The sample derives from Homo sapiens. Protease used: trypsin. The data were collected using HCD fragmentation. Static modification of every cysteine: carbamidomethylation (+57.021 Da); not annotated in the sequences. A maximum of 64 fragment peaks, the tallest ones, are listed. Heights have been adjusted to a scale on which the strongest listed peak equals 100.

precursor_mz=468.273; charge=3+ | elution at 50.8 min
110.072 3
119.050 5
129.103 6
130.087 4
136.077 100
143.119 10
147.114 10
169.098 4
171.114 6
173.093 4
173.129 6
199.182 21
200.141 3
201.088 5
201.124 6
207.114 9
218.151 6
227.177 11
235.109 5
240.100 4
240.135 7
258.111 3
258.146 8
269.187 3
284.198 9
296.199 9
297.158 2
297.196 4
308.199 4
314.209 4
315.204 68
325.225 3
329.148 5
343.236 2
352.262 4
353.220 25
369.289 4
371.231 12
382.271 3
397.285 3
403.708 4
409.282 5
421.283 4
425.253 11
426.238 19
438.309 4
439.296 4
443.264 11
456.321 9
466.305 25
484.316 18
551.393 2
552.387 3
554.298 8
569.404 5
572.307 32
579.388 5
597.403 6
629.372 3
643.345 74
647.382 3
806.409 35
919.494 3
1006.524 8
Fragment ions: 147.11 is y1+, 218.15 is y2+, 315.20 is y3+, 443.26 is y4+, 572.31 is y5+, 643.35 is y6+, 806.41 is y7+, 403.71 is y7++, 919.49 is y8+, 1006.52 is y9+, 227.18 is b2+, 284.20 is b3+, 397.29 is b4+, 484.32 is b5+, 597.40 is b6+, 129.10 is y1-H2O+, 130.09 is y1-NH3+, 200.14 is y2-H2O+, 201.12 is y2-NH3+, 297.20 is y3-H2O+, 425.25 is y4-H2O+, 426.24 is y4-NH3+, 554.30 is y5-H2O+, 466.31 is b5-H2O+, 579.39 is b6-H2O+, 199.18 is a2+, 369.29 is a4+, 456.32 is a5+, 569.40 is a6+, 143.12 is int. LG-CO, 169.10 is int. PA, 171.11 is int. LG, 173.09 is int. AE-CO, 201.09 is int. AE, 207.11 is int. YA-CO, 235.11 is int. YA, 240.10 is int. EQ-H2O, 240.14 is int. GIS-H2O, 258.11 is int. EQ, 258.15 is int. GIS, 296.20 is int. ISL-H2O, 297.16 is int. QPA, 314.21 is int. ISL, 329.15 is int. AEQ, 371.23 is int. LGIS, 136.08 is immonium Y
Suggested sequence: LLGISLYAEQPAK - very strong
Molecular formula: C65H107N15O19
Theoretical neutral mass: 1401.7868 Da
Explained intensity: 88%
Cleavages seen: 11 of 12
Protein: Mitochondrial intermediate peptidase (MIPEP, Q99797)
Protein positions: 397-409
Species: Homo sapiens